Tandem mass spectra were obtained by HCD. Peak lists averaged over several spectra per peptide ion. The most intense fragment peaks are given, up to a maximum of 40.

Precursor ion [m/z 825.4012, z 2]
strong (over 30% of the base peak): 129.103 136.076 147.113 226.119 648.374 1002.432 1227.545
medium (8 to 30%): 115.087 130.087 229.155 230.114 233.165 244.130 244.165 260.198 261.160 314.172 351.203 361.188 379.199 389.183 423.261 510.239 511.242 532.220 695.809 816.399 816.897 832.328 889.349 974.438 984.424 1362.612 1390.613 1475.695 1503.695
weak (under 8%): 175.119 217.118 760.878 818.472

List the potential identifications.
ERMDNGEGLPQYIK, 99%

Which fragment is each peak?
147.113 → y1+
260.198 → y2+
423.261 → y3+
648.374 → y5+
818.472 → y7+
760.878 → y13++
532.220 → b4+
832.328 → b7+
889.349 → b8+
1002.432 → b9+
1227.545 → b11+
1390.613 → b12+
695.809 → b12++
1503.695 → b13+
129.103 → y1-H2O+
130.087 → y1-NH3+
984.424 → b9-H2O+
974.438 → a9+
1362.612 → a12+
1475.695 → a13+
816.399 → prec-H2O++
816.897 → prec-NH3++
226.119 → int(PQ)
389.183 → int(PQY)
136.076 → immonium Y

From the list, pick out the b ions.
b4, b7, b8, b9, b11, b12 and b13.

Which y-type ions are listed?
y1, y2, y3, y5, y7 and y13.